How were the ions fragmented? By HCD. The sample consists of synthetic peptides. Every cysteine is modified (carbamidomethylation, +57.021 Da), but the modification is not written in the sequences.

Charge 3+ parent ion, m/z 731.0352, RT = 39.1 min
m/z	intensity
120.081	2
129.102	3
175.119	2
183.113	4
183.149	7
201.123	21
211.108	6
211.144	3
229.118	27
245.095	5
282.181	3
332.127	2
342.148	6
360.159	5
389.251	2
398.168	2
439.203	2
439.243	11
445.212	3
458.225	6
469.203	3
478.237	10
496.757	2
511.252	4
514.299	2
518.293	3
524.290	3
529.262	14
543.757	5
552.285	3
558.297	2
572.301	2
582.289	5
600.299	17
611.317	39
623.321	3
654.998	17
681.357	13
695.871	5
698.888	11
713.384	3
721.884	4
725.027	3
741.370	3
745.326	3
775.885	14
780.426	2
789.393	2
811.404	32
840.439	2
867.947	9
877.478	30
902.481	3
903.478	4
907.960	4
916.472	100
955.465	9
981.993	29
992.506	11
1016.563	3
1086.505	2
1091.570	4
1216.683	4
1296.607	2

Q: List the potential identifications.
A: EVMPIACGNKVDPVYETLR
Posterior probability: 0.99

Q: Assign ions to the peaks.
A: 175.119 = y1; 183.149 = int PI-CO; 201.123 = a2; 211.108 = b2-H2O; 211.144 = int PI; 229.118 = b2; 282.181 = int PIA; 342.148 = b3-H2O; 360.159 = b3; 389.251 = y3; 439.203 = b4-H2O; 439.243 = y7^2+; 496.757 = y8^2+; 518.293 = y4; 552.285 = b5-H2O; 600.299 = b11^2+; 611.317 = y16^3+; 623.321 = b6-H2O; 654.998 = y17^3+; 681.357 = y5; 695.871 = y12^2+; 725.027 = prec-H2O^3+; 775.885 = y13^2+; 780.426 = y6; 811.404 = y14^2+; 867.947 = y15^2+; 877.478 = y7; 907.960 = y16-NH3^2+; 916.472 = y16^2+; 981.993 = y17^2+; 992.506 = y8; 1091.570 = y9; 1296.607 = b12-H2O